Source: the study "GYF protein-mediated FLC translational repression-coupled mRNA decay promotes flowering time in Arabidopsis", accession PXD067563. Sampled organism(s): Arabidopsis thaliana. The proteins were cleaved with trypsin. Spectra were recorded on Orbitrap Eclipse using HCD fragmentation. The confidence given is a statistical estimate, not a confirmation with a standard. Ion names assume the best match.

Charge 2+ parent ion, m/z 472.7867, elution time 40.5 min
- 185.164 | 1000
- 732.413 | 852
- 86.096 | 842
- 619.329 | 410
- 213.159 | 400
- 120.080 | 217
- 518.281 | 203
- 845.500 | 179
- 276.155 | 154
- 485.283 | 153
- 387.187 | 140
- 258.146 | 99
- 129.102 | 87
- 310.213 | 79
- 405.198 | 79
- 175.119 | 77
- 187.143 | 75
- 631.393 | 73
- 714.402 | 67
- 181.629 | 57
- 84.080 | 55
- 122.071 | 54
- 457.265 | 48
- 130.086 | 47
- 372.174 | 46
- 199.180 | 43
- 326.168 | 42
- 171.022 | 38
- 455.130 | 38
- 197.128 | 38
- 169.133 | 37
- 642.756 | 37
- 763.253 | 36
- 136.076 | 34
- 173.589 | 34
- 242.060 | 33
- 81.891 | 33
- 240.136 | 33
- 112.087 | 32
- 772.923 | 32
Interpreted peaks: [(84.080, "imm. K-NH3"), (86.096, "imm. L/I"), (129.102, "y1-H2O"), (130.086, "y1-NH3"), (185.164, "a2"), (213.159, "b2"), (258.146, "y2-H2O"), (276.155, "y2"), (372.174, "int. LEE"), (387.187, "y3-H2O"), (405.198, "y3"), (457.265, "int. LTLE"), (518.281, "y4"), (619.329, "y5"), (714.402, "y6-H2O"), (732.413, "y6"), (845.500, "y7")]
Rank 1: VLLTLEEK
Conf.: 99%
Mods: none | Chemical formula: C43H77N9O14 | Calculated mass: 943.5590 Da | Mass error: -0.2 ppm | Explained intensity: 78%